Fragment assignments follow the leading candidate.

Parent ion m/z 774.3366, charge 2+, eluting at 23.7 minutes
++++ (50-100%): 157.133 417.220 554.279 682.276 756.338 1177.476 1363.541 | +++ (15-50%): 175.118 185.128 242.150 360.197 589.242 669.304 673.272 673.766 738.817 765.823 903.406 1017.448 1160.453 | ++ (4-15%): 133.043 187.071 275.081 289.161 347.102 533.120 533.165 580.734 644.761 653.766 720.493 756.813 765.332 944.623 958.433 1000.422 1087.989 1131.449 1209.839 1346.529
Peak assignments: 175.118: y1 +R; 289.161: y2 +N; 360.197: y3 +A; 417.220: y4 +G; 554.279: y5 +H; 669.304: y6 +D; 756.338: y7 +S; 903.406: y8 +F; 1017.448: y9 +N; 1177.476: y10 +C(+57.02); 589.242: y10 2+; 653.766: y11 2+ +E; 1363.541: y12 +G; 682.276: y12 2+; 738.817: y13 2+ +I; 185.128: b2 +AI; 242.150: b3 +G; 1131.449: b10; 1000.422: y9-NH3; 1160.453: y10-NH3; 580.734: y10-NH3 2+; 644.761: y11-H2O 2+; 673.272: y12-H2O 2+; 673.766: y12-NH3 2+; 157.133: a2; 765.332: precursor-H2O 2+; 765.823: precursor-NH3 2+; 187.071: internal GE; 275.081: internal C(+57.02)N; 347.102: internal GEC(+57.02); 133.043: Imm-C(cam)
Potential peptides: {"AIGEC(+57.02)NFSDHGANR": "very high"}
Formula: C62H94N22O23S | Error: +0.2 ppm | Intensity explained: 92% | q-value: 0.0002 | Species: Prevotella intermedia | Observed mass: 1546.659 Da | Specificity: one end was not made by the enzyme

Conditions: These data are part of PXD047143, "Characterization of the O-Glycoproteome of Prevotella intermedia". The biological material was derived from Prevotella intermedia ATCC 25611 = DSM 20706. The sample: strain: ATCC 25611. The sample was digested using trypsin. What were the spectra measured on? Orbitrap Fusion Lumos.